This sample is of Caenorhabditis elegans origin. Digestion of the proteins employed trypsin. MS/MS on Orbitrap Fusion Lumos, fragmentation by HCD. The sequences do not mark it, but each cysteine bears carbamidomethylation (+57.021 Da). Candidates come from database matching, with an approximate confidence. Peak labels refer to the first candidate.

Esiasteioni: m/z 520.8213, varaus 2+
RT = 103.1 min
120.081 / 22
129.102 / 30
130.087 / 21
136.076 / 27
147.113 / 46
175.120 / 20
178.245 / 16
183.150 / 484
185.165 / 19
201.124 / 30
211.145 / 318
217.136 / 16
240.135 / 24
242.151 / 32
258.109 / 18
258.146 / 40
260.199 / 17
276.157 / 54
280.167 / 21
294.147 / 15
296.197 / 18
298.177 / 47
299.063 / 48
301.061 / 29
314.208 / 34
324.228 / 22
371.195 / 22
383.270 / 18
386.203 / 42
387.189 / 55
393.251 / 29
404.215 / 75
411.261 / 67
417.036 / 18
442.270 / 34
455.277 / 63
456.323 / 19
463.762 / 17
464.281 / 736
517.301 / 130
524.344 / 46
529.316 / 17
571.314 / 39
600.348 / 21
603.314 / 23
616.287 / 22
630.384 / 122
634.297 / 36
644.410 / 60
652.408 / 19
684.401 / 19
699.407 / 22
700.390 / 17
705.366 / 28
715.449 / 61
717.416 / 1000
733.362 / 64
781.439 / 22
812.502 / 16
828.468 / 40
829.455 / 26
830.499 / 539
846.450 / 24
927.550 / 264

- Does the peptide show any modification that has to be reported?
  None to report.

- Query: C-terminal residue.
  Residue: lysine (K).

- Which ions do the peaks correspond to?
  147.113 (y1) | 276.157 (y2) | 404.215 (y3) | 517.301 (y4) | 630.384 (y5) | 717.416 (y6) | 830.499 (y7) | 927.550 (y8) | 464.281 (y8++) | 211.145 (b2) | 324.228 (b3) | 411.261 (b4) | 524.344 (b5) | 129.102 (y1-H2O) | 130.087 (y1-NH3) | 258.146 (y2-H2O) | 386.203 (y3-H2O) | 387.189 (y3-NH3) | 699.407 (y6-H2O) | 700.390 (y6-NH3) | 455.277 (y8-H2O++) | 393.251 (b4-H2O) | 183.150 (a2) | 201.124 (int(IS)) | 242.151 (int(LQ)) | 258.109 (int(QE)) | 280.167 (int(PIS-H2O)) | 296.197 (int(ISL-H2O)) | 298.177 (int(PIS)) | 314.208 (int(ISL)) | 371.195 (int(LQE)) | 442.270 (int(SLLQ)) | 652.408 (int(PISLLQ))

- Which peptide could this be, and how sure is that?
  LPISLLQEK (confidence 0.99)

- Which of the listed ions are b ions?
  b2, b3, b4 and b5.